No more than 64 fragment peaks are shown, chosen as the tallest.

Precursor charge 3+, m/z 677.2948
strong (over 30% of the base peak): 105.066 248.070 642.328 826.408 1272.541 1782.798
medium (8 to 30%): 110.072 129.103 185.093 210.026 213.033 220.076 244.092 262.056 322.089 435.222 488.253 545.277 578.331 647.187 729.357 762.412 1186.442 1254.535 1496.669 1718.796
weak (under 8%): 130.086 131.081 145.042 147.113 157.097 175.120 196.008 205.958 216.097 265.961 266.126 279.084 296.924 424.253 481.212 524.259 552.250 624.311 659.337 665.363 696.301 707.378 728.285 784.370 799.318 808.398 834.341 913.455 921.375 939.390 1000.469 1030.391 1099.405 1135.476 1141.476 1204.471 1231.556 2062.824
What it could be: {"SC[Carbamidomethyl]SQAGHAGSSSSPSPGPPM[Oxidation]K": "99%"}
PTMs: carbamidomethylation on C2 and oxidation on M20
Calculated mass: 2028.8629 Da
Error: -0.2 ppm
Share of listed intensity explained: 58%
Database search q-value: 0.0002
Source protein: Nuclear transition protein 2 (Tnp2, P11378)
Location: 40-60
Taxon: Mus musculus
Measured neutral mass: 2028.863 Da
What each peak is: immonium H = 110.07, y1-H2O = 129.10, y1-NH3 = 130.09, y1 = 147.11, int. SP-CO = 157.10, int. SP = 185.09, int. SQ = 216.10, a2 = 220.08, b2 = 248.07, int. AGH = 266.13, y4-CH4SO = 424.25, y4 = 488.25, y5 = 545.28, y6-CH4SO = 578.33, y6 = 642.33, y7-CH4SO = 665.36, b7 = 728.29, y7 = 729.36, y8-CH4SO = 762.41, y17 2+ = 784.37, b8 = 799.32, y8-H2O = 808.40, y8 = 826.41, y9 = 913.46, y10 = 1000.47, b11 = 1030.39, b12-H2O = 1099.41, b13-H2O = 1186.44, b13 = 1204.47, y13 = 1231.56, y16 = 1496.67, y19-CH4SO = 1718.80, y19 = 1782.80

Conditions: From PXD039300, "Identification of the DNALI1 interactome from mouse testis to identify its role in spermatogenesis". The biological material was derived from Mus musculus. Recorded for this sample: material: testis; genotype: wild type; treatment: anti-DNALI1 immunoprecipitation; extract: anti-DNALI1 immunoprecipitate; method: Orbitrap Fusion HCD DDA. Peptides were generated by digestion with trypsin. Fragment peaks have been charge-reduced to 1+ wherever their charge could be determined.